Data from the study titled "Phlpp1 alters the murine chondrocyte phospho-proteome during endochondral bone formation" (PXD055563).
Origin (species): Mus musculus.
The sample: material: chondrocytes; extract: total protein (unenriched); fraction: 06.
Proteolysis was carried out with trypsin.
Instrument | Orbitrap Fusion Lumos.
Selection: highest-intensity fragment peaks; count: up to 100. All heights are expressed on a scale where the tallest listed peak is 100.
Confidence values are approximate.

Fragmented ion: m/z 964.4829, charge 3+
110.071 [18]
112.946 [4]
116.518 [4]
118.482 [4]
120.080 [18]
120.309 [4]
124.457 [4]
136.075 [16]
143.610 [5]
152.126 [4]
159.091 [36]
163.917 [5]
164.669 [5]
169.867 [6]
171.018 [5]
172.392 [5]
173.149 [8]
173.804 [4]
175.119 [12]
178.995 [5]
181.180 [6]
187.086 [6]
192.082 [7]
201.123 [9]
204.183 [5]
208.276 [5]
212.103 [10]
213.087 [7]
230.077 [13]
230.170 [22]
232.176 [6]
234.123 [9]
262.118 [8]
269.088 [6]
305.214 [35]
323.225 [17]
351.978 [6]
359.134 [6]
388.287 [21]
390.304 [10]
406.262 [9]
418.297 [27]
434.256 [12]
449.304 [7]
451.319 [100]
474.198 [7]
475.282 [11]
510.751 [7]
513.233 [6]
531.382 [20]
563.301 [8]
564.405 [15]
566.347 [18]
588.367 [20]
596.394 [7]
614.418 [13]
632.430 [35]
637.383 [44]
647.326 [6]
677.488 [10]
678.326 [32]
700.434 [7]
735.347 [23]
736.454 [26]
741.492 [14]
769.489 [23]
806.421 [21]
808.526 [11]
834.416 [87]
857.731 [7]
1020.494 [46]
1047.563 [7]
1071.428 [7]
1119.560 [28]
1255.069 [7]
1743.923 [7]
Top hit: (+304.21)-EEN(+0.98)GVWVLNDGNFDNFVADK(+304.21) - 0.99
Modifications: a TMTpro tag on the N-terminus, deamidation on N3 and a TMTpro tag on K20 | Chemical formula: C117[13C]14H193N27[15N]4O42 | Calculated mass: 2890.4270 Da | Precursor mass error: -0.1 ppm | Bond coverage: 11 of 19 | Source protein: Protein disulfide-isomerase A4 (Pdia4, P08003) | Location: 53-72 | Order not fixed by the main ion series: L8-F16
Matched peaks: 120.080 [imm F], 159.091 [imm W], 230.077 [int. ND], 234.123 [int. NF-CO], 262.118 [int. NF], 305.214 [whole tag], 406.262 [a1], 434.256 [b1], 451.319 [y1], 563.301 [b2], 566.347 [y2], 637.383 [y3], 678.326 [b3], 735.347 [b4], 736.454 [y4], 806.421 [a5], 834.416 [b5], 1020.494 [b6], 1119.560 [b7]